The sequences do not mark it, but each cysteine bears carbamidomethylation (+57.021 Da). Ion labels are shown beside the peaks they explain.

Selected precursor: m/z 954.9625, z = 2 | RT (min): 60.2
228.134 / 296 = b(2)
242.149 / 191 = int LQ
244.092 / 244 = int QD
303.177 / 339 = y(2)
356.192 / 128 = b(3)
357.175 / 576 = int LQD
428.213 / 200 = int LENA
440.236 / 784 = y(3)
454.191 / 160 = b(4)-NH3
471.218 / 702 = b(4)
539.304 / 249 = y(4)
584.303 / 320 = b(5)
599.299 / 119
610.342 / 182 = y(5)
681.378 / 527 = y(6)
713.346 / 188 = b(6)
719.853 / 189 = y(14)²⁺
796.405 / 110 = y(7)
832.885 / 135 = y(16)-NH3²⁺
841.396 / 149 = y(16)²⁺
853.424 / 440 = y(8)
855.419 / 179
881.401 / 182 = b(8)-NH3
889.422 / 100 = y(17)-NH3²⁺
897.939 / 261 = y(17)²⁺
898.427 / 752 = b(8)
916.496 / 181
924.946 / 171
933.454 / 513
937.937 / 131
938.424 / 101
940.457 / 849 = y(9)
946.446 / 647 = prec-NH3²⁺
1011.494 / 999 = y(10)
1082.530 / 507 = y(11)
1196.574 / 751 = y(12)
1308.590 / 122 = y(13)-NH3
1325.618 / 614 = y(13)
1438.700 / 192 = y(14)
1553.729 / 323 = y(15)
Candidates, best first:
#1 (carb)-ALQDLENAASGDAAVHQR [99%]
Chemical formula: C77H125N27O30 | Calculated mass: 1907.9086 Da | Mass error: +1.0 ppm | Bond coverage: 16 of 17 | Protein match: Regulation of nuclear pre-mRNA domain-containing protein 1A (RPRD1A, Q96P16) | Residues: 169-186 | Species: Homo sapiens | Precursor neutral mass: 1907.910 Da

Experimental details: This one is from Homo sapiens. Digestion protease: trypsin. Ion dissociation was performed by HCD.